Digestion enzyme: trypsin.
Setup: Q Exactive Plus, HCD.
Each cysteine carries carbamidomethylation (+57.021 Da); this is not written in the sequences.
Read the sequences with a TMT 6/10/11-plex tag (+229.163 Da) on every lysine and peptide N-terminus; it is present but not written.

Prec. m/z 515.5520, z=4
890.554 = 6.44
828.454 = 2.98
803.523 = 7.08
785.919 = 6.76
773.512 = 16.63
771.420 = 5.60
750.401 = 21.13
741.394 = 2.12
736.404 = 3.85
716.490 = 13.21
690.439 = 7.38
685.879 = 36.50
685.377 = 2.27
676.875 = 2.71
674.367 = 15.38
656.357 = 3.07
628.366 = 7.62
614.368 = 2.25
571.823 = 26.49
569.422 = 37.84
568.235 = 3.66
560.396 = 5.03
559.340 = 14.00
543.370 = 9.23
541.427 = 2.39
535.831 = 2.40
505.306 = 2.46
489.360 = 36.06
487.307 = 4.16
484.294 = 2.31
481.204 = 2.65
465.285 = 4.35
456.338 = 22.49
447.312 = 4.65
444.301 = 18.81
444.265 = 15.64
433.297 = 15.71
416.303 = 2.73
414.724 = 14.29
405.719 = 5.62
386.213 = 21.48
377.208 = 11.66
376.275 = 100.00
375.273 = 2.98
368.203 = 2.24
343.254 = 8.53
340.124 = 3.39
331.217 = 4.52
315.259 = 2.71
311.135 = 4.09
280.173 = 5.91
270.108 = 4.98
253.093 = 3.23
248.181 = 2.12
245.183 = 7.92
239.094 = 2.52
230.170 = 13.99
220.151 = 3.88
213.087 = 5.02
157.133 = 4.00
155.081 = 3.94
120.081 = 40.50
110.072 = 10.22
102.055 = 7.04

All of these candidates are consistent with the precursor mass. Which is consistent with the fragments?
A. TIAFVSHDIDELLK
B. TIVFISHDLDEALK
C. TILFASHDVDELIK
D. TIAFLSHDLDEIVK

B, namely TIVFISHDLDEALK.

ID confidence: 99%
Fragment annotation:
102.055 imm E
110.072 imm H
120.081 imm F
230.170 intact tag
245.183 y2²⁺
253.093 internal HD
331.217 b1
340.124 internal SHD
376.275 y1
416.303 a2
444.301 b2
481.204 internal HDLD
489.360 y2
505.306 b7-H2O²⁺
543.370 b3
560.396 y3
571.823 b8²⁺
628.366 b9²⁺
676.875 b10-H2O²⁺
685.377 y10²⁺
685.879 b10²⁺
690.439 b4
741.394 b11-H2O²⁺
750.401 b11²⁺
785.919 b12²⁺
803.523 b5
890.554 b6